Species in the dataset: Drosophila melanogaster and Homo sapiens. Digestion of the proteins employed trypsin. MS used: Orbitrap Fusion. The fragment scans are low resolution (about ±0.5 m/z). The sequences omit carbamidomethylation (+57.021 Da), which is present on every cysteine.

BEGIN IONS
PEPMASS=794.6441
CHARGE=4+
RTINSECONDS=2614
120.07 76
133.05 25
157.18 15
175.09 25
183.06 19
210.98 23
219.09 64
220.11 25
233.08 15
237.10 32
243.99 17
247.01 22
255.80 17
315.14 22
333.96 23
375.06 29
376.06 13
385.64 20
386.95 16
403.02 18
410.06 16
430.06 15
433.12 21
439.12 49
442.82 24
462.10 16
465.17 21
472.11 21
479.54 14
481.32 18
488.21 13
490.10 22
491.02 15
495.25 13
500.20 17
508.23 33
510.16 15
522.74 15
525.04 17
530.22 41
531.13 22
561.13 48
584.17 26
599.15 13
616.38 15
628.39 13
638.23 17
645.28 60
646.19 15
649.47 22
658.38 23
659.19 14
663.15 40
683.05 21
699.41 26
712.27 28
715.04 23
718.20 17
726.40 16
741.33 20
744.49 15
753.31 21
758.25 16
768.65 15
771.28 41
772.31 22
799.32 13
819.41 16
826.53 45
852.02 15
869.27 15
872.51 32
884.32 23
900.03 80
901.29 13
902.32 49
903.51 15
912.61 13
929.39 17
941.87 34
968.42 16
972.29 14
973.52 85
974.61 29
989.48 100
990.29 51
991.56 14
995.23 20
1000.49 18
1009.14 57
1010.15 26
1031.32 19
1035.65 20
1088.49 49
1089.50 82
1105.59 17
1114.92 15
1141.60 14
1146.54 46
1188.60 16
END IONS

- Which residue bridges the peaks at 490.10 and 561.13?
  The spacing comes out at 71.03. That corresponds to alanine (A), residue mass 71.04.

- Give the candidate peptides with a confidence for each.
  FVQDAPLLDCAFM[Oxidation]DIVHVVSGSLDNQLR, probability 99%

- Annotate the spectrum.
  y9	989.48
y17²⁺	973.52
y19²⁺	1089.50
y16²⁺	900.03
imm. F	120.07
a2	219.09
y5	645.28
y18²⁺	1009.14
y9 13C	990.29
y10	1088.49
y8	902.32
b5	561.13
y20²⁺	1146.54
y15²⁺	826.53
b7	771.28
y4	530.22
y23³⁺	872.51
b3	375.06
y1	175.09
b8 or y8-H2O	884.32
b2	247.01
b7 13C	772.31
b4	490.10
b4-H2O	472.11
b7-H2O	753.31
y6-NH3	741.33
a4	462.10
y6	758.25
y8 13C	903.51
y5 13C	646.19

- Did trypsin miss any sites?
  None were missed.

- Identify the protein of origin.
  Mitotic checkpoint control protein (Bub3, O76523, Drosophila melanogaster), residues 52 to 79.